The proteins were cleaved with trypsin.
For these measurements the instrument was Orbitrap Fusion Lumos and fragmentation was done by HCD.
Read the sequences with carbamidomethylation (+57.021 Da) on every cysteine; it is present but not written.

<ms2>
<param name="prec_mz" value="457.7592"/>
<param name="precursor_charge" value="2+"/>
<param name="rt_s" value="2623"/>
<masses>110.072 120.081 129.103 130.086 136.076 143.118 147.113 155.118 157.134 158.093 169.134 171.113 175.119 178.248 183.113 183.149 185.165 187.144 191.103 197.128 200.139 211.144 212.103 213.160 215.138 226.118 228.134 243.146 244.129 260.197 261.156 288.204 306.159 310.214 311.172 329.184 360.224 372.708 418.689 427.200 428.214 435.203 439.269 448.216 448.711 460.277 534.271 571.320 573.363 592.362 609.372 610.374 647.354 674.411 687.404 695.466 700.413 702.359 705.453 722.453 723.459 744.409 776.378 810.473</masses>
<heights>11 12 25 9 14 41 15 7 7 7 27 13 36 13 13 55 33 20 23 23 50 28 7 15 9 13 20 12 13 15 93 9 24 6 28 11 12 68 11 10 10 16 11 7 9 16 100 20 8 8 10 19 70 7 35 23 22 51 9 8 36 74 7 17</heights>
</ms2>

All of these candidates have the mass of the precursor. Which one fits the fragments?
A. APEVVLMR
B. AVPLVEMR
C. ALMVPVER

Select B (AVPLVEMR). b and y ions that find a matching peak: 3 for A, 8 for B and 1 for C.

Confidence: firm
Peak assignments:
- 175.119: y1+
- 306.159: y2+
- 435.203: y3+
- 534.271: y4+
- 647.354: y5+
- 744.409: y6+
- 372.708: y6++
- 171.113: b2+
- 158.093: y1-NH3+
- 143.118: a2+
- 310.214: VPL internal